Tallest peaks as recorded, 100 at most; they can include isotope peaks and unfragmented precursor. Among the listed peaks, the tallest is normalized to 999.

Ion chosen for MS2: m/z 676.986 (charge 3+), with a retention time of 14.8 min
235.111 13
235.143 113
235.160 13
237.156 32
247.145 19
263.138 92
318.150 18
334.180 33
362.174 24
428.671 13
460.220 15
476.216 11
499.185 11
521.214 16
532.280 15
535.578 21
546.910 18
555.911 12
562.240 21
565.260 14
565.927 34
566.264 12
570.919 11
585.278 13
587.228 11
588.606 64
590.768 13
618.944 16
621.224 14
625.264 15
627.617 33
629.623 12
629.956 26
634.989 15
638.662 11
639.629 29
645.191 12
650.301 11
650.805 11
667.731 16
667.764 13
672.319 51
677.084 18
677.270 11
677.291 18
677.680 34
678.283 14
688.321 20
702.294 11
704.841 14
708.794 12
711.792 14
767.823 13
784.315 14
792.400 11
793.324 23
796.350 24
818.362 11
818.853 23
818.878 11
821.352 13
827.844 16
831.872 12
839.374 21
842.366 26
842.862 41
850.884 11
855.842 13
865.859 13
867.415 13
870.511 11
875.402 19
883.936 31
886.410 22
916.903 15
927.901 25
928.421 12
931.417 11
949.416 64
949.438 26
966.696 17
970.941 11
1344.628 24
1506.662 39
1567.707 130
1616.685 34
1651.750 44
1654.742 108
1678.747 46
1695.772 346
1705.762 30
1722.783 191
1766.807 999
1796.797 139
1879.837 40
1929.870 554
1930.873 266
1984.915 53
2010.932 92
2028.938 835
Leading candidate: VYAGASHPHEAQQPTAITL and a calcium ion in place of two protons (+37.947 Da), position not fixed by the fragments (less likely, 30%) / other (more likely than not, 70%)
Neutral mass: 2027.936 Da
Interpreted peaks: a2 235.143, b2 263.138, b3 334.180, y16+++ 565.927, y16+++ M+1 566.264, y12++ 672.319, y16-H2O++ 839.374, b16++ 842.366, b16++ M+1 842.862, y17-NH3++ 875.402, b18++ 949.438, y14 1567.707, y16-NH3 1678.747, y16 1695.772, y17 1766.807, b17 1796.797, b18-H2O 1879.837, y18 1929.870, y18 M+1 1930.873, prec 2028.938

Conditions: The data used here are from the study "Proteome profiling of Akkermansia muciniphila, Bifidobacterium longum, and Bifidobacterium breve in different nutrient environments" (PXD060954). The sample was taken from Akkermansia muciniphila ATCC BAA-835. Experimental condition: strain: ATCC BAA-835; treatment: monoculture; medium: BHI base medium; material: cell pellet; time: 24 h. Digest: trypsin. Spectrometer: timsTOF Pro.